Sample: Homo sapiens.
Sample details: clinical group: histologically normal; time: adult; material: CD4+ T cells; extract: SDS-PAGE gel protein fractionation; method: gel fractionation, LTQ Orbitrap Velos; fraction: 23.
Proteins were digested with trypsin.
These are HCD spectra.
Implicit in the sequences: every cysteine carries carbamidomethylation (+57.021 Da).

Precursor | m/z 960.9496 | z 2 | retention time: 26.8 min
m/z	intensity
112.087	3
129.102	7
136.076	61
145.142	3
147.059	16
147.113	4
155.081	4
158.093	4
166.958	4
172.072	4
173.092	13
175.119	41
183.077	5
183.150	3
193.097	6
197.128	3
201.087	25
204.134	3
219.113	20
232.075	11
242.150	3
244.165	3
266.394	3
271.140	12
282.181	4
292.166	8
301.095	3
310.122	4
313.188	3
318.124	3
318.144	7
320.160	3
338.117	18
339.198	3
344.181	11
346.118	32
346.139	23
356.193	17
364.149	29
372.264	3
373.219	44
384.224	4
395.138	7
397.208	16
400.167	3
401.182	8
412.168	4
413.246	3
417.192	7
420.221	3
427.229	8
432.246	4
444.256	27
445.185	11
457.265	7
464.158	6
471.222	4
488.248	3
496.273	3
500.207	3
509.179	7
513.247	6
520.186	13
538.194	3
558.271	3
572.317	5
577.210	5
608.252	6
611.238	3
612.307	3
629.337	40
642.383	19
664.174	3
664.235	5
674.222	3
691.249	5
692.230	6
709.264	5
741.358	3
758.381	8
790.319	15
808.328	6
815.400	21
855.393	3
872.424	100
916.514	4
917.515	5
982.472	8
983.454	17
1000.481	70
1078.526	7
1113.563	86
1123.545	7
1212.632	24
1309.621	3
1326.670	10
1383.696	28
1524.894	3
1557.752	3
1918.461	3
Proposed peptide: [+43.0058]-EAYMGNVLQGGEGQAPTR
Est. probability: 0.99
Next best: -
Mods: carbamylation on the N-terminus
Chemical formula: C79H125N25O29S
Share of listed intensity explained: 60%
Bonds covered: 13 of 17
Taxon: Homo sapiens
Order not fixed by the main ion series: E1-M4, P16-T17
Interpreted peaks:
| m/z | ion |
|---|---|
| 112.087 | immonium R-NH3 |
| 136.076 | immonium Y |
| 158.093 | y1-NH3+ |
| 172.072 | internal-GN |
| 175.119 | y1+ |
| 242.150 | internal-LQ |
| 271.140 | internal-GNV |
| 356.193 | y3-NH3+ |
| 373.219 | y3+ |
| 384.224 | internal-GNVL |
| 427.229 | y4-NH3+ |
| 444.256 | y4+ |
| 520.186 | b4-H2O+ |
| 538.194 | b4+ |
| 572.317 | y5+ |
| 577.210 | b5-H2O+ |
| 612.307 | y6-NH3+ |
| 629.337 | y6+ |
| 691.249 | b6-H2O+ |
| 692.230 | b6-NH3+ |
| 709.264 | b6+ |
| 741.358 | y7-NH3+ |
| 758.381 | y7+ |
| 790.319 | b7-H2O+ |
| 808.328 | b7+ |
| 815.400 | y8+ |
| 855.393 | y9-NH3+ |
| 872.424 | y9+ |
| 982.472 | y10-H2O+ |
| 983.454 | y10-NH3+ |
| 1000.481 | y10+ |
| 1113.563 | y11+ |
| 1212.632 | y12+ |
| 1326.670 | y13+ |
| 1383.696 | y14+ |